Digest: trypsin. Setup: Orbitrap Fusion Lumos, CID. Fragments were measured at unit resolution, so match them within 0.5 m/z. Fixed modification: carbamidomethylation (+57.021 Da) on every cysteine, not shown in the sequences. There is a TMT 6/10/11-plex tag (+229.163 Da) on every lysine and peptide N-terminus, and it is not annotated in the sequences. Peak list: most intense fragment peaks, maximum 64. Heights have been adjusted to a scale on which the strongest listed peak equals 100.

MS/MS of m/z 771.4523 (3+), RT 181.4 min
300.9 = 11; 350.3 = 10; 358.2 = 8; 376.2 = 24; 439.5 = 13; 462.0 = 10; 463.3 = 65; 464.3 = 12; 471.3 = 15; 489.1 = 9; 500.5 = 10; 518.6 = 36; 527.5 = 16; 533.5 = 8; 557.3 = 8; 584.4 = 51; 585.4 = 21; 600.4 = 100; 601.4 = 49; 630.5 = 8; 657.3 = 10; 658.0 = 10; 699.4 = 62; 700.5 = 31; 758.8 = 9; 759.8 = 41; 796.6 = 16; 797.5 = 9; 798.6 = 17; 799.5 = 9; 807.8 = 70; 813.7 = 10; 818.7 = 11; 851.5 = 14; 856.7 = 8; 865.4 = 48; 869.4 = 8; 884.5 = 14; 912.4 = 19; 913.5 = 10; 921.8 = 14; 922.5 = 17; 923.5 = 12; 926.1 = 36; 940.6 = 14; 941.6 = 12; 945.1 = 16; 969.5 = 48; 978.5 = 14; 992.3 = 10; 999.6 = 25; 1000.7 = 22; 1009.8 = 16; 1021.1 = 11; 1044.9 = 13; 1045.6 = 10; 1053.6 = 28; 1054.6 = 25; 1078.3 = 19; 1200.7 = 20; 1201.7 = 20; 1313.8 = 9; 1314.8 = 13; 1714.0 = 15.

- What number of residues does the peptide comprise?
  The peptide has 17 residues.

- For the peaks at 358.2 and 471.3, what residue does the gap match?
  Observed 113.1, residue mass 113.1, matched to leucine or isoleucine (L/I).

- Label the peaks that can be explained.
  [(376.2, "y1"), (463.3, "y2"), (600.4, "y3"), (300.9, "y3 2+"), (699.4, "y4"), (350.3, "y4 2+"), (798.6, "y5"), (999.6, "y7"), (557.3, "y8 2+"), (630.5, "y9 2+"), (758.8, "y12 2+"), (865.4, "y14 2+"), (921.8, "y15 2+"), (978.5, "y16 2+"), (358.2, "b1"), (471.3, "b2"), (584.4, "b3"), (796.6, "b5"), (940.6, "b7"), (1053.6, "b8"), (527.5, "b8 2+"), (1200.7, "b9"), (1313.8, "b10"), (657.3, "b10 2+"), (807.8, "b13 2+"), (969.5, "b16 2+"), (922.5, "b7-H2O"), (518.6, "b8-H2O 2+"), (500.5, "y7 2+ or y12-H2O 3+"), (464.3, "y2 isotope"), (585.4, "b3 isotope"), (601.4, "y3 isotope"), (700.5, "y4 isotope"), (797.5, "b5 isotope"), (799.5, "y5 isotope")]

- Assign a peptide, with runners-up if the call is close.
  QLLPDGSLFISNVVHSK (high)

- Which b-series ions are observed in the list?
  b1, b2, b3, b5, b7, b8, b9, b10, b13 and b16.

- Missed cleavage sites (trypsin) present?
  No, none.